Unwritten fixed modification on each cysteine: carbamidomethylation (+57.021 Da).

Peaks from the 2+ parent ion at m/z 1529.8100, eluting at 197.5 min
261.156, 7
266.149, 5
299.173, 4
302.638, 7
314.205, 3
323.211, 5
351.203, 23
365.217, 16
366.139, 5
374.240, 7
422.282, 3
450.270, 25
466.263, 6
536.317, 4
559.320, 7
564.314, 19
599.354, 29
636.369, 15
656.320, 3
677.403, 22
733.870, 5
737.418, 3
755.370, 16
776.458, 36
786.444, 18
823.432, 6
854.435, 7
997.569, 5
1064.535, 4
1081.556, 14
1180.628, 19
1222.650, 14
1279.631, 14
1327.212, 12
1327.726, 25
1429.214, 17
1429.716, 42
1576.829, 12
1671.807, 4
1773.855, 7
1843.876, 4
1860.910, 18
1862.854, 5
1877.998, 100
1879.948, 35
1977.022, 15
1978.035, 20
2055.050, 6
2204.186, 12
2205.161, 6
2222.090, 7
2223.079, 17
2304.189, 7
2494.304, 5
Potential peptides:
- EAGFPPGVVNIVPGFGPTVGAAISSHPQINK via the M+1 peak (0.90)
Theoretical neutral mass: 3056.6084 Da
Share of listed intensity explained: 49%
Order taken from the database: E1-F4, P5-V8, N10-I11, P13-F15, G16-V19, G20-S24, S25-H26, P27-Q28, N30-K31
Annotation: 1877.998 is y19; 599.354 is y5; 450.270 is internal-PPGVV; 351.203 is internal-PPGV; 1978.035 is y20 isotope; 564.314 is internal-PPGVVN; 1180.628 is b12; 755.370 is b8; 1977.022 is y20; 1081.556 is b11; 1222.650 is y12; 1327.212 is y27^2+; 1576.829 is y16; 2204.186 is y22; 854.435 is b9; 261.156 is y2; 2304.189 is b25-18; 374.240 is y3; 823.432 is y7; 1064.535 is b11-17

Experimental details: Sample: Homo sapiens. Conditions of this sample: strain: OVISE; material: cultured cells; genotype: ARID1A mutant with tet-inducible wild-type ARID1A; treatment: vehicle (DMSO); time: 96 h; medium: RPMI 1640 with 10% fetal calf serum. Protease: trypsin. The peptide ions were fragmented by HCD.